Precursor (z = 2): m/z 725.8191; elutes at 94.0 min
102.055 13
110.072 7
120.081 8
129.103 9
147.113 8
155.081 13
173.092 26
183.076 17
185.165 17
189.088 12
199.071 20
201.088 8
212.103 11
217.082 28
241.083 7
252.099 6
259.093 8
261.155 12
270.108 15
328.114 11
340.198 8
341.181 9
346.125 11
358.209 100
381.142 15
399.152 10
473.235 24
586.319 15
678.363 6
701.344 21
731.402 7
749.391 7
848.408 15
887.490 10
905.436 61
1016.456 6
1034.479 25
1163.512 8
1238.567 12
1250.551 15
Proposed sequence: EASEEGFDLDPNK [99%]
Theoretical neutral mass: 1449.6260 Da | Precursor mass error: -1.6 ppm | Intensity explained: 83% | Bond coverage: 11 of 12 | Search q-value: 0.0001
Marked peaks:
a1 102.055
Imm-F 120.081
y1-H2O 129.103
y1 147.113
a2 173.092
b2-H2O 183.076
int. SE-CO 189.088
int. SE-H2O 199.071
b2 201.088
int. PN 212.103
int. SE 217.082
int. EE-H2O 241.083
int. EE 259.093
y2 261.155
b3-H2O 270.108
int. SEE-H2O 328.114
y3-H2O 340.198
y3-NH3 341.181
int. SEE 346.125
y3 358.209
b4-H2O 399.152
y4 473.235
y5 586.319
y6 701.344
y7 848.408
y8 905.436
y9 1034.479
y10 1163.512
y11 1250.551

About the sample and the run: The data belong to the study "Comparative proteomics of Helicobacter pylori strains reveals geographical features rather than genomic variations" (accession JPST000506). Conditions of this sample: organism: Helicobacter pylori. Protease for the digest: trypsin.